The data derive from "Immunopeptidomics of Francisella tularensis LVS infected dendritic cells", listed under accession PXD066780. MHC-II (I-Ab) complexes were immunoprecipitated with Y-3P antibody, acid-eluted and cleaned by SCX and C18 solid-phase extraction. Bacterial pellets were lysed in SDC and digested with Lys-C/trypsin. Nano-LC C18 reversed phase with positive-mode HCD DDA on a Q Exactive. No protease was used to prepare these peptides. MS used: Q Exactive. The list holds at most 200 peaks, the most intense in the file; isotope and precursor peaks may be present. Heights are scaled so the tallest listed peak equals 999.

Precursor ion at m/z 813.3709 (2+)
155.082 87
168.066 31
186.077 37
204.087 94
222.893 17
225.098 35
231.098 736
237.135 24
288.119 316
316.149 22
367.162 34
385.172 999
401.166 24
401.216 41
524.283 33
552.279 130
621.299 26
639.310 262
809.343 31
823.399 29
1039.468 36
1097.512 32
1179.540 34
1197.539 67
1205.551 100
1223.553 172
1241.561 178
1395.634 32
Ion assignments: 231.098: y2 +PD, 288.119: y3 +G, 385.172: y4 +P, 316.149: b3 +TDV, 552.279: b5 +VH, 639.310: b6 +S, 823.399: b8 +PS, 1039.468: b10 +TD, 1241.561: b12 +TT, 1395.634: b14 +PG, 367.162: y4-H2O, 621.299: b6-H2O, 1223.553: b12-H2O, 524.283: a5, 155.082: int(PG), 225.098: int(HS), 237.135: int(VH), 401.166: int(PSTD)
Best match: TDVVHSPSTDTTPGPD
ID confidence: high
Modified residues: none
Matched intensity: 87%
Backbone bonds with an ion: 8 of 15
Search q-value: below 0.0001
Neutral mass: 1624.727 Da
Order not shown by the fragments: T1-V3, V4-H5, P7-S8, T9-D10, P15-D16